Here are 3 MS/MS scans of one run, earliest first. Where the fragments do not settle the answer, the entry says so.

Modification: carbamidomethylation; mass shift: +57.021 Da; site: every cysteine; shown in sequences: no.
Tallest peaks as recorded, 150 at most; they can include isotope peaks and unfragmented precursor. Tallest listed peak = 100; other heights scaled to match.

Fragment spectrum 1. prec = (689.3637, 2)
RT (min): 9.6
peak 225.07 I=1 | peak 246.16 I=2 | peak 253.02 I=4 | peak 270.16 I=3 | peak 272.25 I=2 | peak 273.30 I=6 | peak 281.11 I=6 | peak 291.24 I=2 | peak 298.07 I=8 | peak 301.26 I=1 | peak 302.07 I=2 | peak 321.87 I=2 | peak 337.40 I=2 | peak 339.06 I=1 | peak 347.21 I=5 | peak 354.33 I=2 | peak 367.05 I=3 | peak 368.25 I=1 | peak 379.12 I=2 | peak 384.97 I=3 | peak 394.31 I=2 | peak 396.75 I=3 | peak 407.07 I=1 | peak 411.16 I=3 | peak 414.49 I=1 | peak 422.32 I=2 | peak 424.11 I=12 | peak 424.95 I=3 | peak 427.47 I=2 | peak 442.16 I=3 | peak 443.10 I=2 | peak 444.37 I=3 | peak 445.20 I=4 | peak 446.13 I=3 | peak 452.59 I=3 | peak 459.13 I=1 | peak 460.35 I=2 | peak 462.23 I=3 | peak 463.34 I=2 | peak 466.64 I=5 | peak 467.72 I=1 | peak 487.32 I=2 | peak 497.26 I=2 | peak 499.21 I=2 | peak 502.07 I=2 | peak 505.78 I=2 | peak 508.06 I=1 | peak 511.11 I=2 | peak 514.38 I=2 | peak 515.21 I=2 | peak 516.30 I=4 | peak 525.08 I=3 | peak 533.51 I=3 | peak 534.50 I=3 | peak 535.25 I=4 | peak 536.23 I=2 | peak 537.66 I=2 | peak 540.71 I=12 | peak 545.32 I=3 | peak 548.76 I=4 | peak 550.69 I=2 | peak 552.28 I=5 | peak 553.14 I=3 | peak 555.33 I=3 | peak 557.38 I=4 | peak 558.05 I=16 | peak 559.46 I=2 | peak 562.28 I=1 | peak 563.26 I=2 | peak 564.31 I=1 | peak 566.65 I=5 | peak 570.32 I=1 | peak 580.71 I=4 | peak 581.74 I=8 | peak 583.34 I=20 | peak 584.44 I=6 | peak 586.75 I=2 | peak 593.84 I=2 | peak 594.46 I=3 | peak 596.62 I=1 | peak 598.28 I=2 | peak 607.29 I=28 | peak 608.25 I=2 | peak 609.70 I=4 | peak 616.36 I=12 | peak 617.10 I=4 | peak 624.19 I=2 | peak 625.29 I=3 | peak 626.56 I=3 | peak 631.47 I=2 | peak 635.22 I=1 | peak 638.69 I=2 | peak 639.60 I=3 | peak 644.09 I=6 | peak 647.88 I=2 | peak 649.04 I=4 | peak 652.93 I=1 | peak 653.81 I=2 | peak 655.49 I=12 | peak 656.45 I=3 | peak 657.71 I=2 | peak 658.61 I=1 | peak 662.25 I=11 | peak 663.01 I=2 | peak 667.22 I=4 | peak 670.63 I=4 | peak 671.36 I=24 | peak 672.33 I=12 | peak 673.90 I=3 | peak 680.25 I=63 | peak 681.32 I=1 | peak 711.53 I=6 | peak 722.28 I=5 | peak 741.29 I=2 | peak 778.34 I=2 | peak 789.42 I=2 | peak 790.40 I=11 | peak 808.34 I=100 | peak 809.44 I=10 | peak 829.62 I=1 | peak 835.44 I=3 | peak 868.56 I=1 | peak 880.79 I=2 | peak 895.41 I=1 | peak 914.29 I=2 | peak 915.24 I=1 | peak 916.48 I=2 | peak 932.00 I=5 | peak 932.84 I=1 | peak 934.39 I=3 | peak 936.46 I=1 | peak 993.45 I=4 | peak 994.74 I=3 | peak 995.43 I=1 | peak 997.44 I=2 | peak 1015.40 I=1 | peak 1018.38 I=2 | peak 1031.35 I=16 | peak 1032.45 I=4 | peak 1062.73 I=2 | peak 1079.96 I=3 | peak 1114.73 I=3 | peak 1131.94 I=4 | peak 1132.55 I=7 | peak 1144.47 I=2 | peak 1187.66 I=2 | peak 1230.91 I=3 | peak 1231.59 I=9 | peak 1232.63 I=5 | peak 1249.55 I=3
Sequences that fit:
* EPAGSTPAPQVPAR - 85%
Interpreted peaks: 246.16 (y2), 270.16 (a3), 298.07 (b3), 424.11 (b5-H2O or y4-H2O), 515.21 (a6), 540.71 (y11^2), 552.28 (y5-H2O), 667.22 (y6), 680.25 (p-H2O^2), 790.40 (b9-H2O), 808.34 (b9), 809.44 (b9 iso1), 835.44 (y8), 1018.38 (b11-NH3), 1132.55 (b12), 1231.59 (y13-NH3), 1232.63 (y13-NH3 iso1)

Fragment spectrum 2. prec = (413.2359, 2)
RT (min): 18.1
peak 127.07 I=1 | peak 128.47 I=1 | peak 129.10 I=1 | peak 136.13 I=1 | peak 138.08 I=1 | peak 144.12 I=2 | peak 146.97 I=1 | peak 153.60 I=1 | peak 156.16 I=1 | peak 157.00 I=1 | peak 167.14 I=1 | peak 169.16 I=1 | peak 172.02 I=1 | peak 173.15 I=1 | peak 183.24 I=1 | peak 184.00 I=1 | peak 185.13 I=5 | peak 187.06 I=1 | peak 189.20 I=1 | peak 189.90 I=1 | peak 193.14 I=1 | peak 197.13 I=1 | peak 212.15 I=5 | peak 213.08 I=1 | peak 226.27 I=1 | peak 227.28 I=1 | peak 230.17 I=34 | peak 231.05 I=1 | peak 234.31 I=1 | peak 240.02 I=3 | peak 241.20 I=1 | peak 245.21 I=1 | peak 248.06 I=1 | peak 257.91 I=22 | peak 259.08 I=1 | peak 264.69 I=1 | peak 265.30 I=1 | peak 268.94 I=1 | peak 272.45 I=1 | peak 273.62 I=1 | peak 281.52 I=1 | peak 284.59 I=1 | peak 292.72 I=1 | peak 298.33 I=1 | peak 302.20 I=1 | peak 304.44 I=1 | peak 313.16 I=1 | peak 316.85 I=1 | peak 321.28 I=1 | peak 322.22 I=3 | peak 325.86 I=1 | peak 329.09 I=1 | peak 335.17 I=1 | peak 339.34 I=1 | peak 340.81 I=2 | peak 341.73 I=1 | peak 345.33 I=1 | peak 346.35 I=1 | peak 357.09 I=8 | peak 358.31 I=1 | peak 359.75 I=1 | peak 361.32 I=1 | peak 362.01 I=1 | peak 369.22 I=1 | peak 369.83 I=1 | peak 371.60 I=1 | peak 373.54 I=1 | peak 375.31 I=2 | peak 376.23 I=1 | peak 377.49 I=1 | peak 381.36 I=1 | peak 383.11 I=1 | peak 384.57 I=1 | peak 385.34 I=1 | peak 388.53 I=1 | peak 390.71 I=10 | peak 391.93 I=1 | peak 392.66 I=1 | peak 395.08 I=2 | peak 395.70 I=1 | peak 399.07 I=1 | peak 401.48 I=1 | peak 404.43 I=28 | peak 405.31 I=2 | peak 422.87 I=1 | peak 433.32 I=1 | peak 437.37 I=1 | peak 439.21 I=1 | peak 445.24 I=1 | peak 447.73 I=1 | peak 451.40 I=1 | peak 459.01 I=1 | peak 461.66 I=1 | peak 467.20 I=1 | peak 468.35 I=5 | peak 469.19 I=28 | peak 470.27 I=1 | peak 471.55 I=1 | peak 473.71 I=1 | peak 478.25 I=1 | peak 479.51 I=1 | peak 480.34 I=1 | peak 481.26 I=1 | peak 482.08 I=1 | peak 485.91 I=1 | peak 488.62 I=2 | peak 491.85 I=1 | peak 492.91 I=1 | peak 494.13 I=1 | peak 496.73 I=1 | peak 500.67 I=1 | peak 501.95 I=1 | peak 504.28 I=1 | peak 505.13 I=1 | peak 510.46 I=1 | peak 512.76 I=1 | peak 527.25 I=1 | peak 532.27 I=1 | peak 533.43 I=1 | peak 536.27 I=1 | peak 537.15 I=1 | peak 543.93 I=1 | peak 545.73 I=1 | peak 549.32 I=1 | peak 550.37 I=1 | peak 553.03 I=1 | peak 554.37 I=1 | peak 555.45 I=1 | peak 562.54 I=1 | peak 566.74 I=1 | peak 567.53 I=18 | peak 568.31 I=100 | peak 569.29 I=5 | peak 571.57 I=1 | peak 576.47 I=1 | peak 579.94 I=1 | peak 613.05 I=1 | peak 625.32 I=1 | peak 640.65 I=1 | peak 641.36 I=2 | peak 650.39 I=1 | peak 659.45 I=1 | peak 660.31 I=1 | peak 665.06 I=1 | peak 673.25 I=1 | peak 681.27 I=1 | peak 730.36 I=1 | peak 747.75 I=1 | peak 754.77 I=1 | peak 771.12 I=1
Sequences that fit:
* AVSVFFR - 75%
Interpreted peaks: 230.17 (a3), 240.02 (b3-H2O), 257.91 (b3), 322.22 (y2), 357.09 (b4), 404.43 (p-H2O^2), 469.19 (y3), 470.27 (y3 iso1), 568.31 (y4), 569.29 (y4 iso1)

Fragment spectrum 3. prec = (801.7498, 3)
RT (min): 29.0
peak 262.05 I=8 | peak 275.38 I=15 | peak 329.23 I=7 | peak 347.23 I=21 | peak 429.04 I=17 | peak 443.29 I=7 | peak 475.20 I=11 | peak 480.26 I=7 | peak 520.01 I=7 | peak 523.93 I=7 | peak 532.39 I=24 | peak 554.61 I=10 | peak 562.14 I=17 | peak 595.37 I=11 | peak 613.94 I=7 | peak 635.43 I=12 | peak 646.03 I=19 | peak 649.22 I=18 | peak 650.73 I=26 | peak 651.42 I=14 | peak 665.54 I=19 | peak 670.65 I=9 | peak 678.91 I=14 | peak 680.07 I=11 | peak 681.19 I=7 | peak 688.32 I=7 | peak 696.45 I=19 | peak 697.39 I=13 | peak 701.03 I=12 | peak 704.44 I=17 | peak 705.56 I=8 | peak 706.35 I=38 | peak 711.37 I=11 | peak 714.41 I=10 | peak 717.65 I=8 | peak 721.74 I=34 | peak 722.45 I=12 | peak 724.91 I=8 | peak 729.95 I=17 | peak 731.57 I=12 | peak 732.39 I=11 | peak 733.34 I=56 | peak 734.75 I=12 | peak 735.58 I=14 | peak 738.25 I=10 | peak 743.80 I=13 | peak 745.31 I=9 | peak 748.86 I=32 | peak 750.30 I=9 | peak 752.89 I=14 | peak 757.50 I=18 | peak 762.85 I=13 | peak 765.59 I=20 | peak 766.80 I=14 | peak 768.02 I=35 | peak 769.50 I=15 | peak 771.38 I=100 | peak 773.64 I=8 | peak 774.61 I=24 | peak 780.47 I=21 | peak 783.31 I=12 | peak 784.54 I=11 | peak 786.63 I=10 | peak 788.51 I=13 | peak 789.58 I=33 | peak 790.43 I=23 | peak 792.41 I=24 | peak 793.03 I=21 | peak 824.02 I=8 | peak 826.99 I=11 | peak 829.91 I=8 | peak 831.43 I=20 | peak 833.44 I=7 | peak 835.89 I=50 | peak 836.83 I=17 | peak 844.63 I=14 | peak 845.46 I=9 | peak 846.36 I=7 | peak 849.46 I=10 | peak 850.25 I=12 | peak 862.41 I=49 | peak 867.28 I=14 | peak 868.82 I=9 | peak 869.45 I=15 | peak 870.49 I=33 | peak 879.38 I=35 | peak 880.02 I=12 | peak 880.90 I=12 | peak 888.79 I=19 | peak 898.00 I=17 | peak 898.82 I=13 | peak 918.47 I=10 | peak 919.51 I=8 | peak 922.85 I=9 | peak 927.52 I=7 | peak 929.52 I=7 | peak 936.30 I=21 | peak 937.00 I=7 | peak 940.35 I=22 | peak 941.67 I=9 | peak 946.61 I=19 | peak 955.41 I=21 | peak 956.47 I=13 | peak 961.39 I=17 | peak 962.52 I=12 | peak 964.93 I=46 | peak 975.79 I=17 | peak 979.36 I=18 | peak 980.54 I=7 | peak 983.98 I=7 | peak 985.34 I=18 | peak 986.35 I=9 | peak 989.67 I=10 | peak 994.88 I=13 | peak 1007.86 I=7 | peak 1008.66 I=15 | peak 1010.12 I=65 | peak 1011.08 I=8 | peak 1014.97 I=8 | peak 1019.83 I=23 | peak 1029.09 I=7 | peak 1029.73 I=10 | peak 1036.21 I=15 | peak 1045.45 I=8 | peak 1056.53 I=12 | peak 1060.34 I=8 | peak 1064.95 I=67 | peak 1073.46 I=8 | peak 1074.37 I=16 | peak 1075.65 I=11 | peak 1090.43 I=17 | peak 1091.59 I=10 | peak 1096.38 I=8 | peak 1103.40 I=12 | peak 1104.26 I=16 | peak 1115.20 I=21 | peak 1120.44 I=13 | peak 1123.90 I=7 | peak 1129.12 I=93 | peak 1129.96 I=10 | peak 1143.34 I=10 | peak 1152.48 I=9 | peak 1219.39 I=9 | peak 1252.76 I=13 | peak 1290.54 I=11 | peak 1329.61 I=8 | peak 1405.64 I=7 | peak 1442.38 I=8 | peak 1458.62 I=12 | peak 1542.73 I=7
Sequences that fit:
* LVKGHAYSVTGAEEVESNGSLQK - 99%
Interpreted peaks: 475.20 (y4), 532.39 (y5), 646.03 (y12^2), 721.74 (b14^2), 724.91 (y14^2), 733.34 (y7), 769.50 (b7), 771.38 (b15^2), 774.61 (y15^2), 835.89 (b16^2), 862.41 (y8), 870.49 (b17-H2O^2), 879.38 (b17^2), 955.41 (b9), 956.47 (b9 iso1), 961.39 (y9), 962.52 (y9 iso1), 964.93 (b19^2), 1008.66 (b20^2), 1056.53 (b10), 1064.95 (b21^2), 1090.43 (y10), 1091.59 (y10 iso1), 1129.12 (b22^2), 1290.54 (y12)

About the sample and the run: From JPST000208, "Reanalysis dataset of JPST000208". The sample was prepared from Homo sapiens. Sample conditions: material: cultured cells; health: colorectal cancer; mixed cell lines: SW480 (non-metastatic) and SW620 (metastatic). The proteins had been digested by trypsin. The measurements were made on LTQ Orbitrap Velos. Fragment tolerance: 0.5 m/z.